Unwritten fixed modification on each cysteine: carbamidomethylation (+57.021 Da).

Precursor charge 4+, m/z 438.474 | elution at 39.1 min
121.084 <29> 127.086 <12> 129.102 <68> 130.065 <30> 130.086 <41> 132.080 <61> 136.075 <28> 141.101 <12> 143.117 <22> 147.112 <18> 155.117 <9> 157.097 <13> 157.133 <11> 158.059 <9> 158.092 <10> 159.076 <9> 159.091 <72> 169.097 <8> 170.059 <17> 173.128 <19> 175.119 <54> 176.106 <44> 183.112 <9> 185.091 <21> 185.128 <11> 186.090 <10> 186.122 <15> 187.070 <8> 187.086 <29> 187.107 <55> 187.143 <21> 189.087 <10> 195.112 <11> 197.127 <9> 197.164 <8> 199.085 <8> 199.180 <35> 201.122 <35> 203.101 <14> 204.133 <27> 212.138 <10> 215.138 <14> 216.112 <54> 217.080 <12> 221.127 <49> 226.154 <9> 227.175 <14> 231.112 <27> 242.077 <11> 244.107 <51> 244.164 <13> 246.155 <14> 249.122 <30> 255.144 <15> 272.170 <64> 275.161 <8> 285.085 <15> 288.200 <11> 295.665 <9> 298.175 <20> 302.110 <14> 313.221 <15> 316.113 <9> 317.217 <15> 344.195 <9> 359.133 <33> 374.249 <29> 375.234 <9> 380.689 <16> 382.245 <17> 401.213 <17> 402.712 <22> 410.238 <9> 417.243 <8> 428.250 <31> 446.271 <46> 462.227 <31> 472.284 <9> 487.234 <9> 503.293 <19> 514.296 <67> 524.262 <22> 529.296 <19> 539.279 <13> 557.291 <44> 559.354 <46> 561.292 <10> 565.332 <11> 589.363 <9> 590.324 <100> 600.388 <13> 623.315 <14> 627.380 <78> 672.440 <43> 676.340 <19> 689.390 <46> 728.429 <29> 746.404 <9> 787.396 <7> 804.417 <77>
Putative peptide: KLADEFGWDVSEARK, probability 0.99
Calculated monoisotopic mass: 1749.8686 Da; Bonds covered: 10 of 14; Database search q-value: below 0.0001; Organism: Phaeodactylum tricornutum; Measured neutral mass: 1749.867 Da
Peak annotations: 147.112 [y1] | 374.249 [y3] | 503.293 [y4] | 590.324 [y5] | 295.665 [y5(2+)] | 689.390 [y6] | 804.417 [y7] | 402.712 [y7(2+)] | 524.262 [y9(2+)] | 313.221 [b3] | 428.250 [b4] | 557.291 [b5] | 129.102 [y1-H2O] | 130.086 [y1-NH3] | 787.396 [y7-NH3] | 487.234 [y8-NH3(2+)] | 410.238 [b4-H2O] | 539.279 [b5-H2O] | 529.296 [a5] | 316.113 [int ADE] | 359.133 [int GWD] | 159.091 [immonium W]

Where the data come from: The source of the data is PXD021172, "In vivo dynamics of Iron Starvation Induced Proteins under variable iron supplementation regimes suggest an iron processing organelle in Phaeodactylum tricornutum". Species: Phaeodactylum tricornutum. Digestion was done with trypsin. Tandem mass spectra were obtained on Q Exactive Plus.